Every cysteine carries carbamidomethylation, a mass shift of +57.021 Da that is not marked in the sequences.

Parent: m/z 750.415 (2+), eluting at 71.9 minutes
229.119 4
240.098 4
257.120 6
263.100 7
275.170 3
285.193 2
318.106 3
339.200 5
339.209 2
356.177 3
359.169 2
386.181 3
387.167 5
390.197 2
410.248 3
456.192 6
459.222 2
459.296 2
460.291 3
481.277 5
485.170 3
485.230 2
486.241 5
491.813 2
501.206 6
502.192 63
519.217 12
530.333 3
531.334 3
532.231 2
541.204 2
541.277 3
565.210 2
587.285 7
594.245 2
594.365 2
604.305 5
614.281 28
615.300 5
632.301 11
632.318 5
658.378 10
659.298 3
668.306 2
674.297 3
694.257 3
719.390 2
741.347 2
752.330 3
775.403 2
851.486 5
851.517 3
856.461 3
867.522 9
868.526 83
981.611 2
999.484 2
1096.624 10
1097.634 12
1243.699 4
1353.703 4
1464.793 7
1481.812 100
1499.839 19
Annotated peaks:
- 229.119: int(DI)
- 240.098: b2-NH3
- 257.120: b2
- 263.100: int(FD)
- 275.170: y3
- 339.200: int(PIQ)
- 386.181: b3-H2O
- 387.167: b3-NH3
- 459.296: y5
- 481.277: int(PIQAA)
- 501.206: b4-H2O
- 502.192: b4-NH3
- 519.217: b4
- 530.333: y6
- 604.305: a5
- 632.301: b5
- 658.378: y7
- 851.486: y9-NH3
- 868.526: y9
- 981.611: y10
- 1096.624: y11
- 1097.634: y11 isotope
- 1243.699: y12
- 1353.703: b13
Candidates:
#1 QQFDIPIQAAIGAK, high, 99%
Modifications: none
Molecular formula: C68H110N18O20
Theoretical neutral mass: 1498.8144 Da
Explained intensity: 50%
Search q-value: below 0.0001
Protein: Elongation factor 4 (lepA, A5FLU8)
Location: 524-537
Taxon: Flavobacterium johnsoniae
Neutral mass: 1498.815 Da

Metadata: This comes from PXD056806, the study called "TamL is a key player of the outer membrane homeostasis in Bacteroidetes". Species of origin: Flavobacterium johnsoniae. Recorded for this sample: medium: CYE medium. Protease: trypsin. Source instrument: timsTOF Pro.